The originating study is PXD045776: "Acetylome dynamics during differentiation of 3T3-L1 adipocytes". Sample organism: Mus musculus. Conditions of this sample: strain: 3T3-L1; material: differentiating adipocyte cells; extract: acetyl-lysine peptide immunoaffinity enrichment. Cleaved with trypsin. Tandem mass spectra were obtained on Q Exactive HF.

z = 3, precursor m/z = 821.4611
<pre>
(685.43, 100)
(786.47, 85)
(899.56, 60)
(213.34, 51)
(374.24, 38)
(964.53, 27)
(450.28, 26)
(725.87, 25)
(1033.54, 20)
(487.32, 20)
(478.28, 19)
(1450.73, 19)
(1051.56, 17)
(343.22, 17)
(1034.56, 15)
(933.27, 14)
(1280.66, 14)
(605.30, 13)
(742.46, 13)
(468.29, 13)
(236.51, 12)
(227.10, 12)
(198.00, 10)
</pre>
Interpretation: GIAVHPELFSIDNGLLTPTLK[Formyl]AK, probability 40%
Assigned peaks: 227.10 is internal PE, 343.22 is y6++, 374.24 is y3, 450.28 is y8++, 468.29 is internal PTLK[Formyl], 478.28 is b5, 487.32 is y4, 685.43 is y6, 725.87 is b14++, 786.47 is y7, 899.56 is y8, 964.53 is b9, 1033.54 is b10-H2O, 1051.56 is b10, 1450.73 is b14